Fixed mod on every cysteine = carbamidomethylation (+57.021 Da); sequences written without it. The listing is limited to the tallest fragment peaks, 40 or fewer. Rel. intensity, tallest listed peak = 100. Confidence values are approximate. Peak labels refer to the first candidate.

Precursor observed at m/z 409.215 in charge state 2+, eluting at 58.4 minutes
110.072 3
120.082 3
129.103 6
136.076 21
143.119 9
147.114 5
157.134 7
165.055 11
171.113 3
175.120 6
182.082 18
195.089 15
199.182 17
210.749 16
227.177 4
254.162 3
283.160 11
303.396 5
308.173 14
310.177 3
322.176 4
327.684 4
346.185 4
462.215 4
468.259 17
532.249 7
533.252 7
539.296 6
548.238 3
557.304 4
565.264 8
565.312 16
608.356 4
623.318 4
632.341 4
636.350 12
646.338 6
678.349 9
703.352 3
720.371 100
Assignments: 182.082 is y1 +Y, 623.318 is y5, 720.371 is y6 +P, 565.312 is b5, 283.160 is b5²⁺, 636.350 is b6 +A, 608.356 is a6, 254.162 is PR internal, 468.259 is PRVD internal, 539.296 is PRVDA internal, 136.076 is immonium Y
Likeliest peptide: PPRVDAY (confidence 95%)
Modifications: none
Chemical formula: C37H56N10O11
Monoisotopic mass: 816.4130 Da
Intensity explained: 52%
Backbone bonds with an ion: 4 of 6
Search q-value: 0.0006
Cleavage: one end was not made by the enzyme
Order taken from the database: R3-D5

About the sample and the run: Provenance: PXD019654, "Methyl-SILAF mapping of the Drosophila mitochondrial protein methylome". The sample under study is from Drosophila melanogaster. For digestion, trypsin was used. Peptide fragmentation: HCD.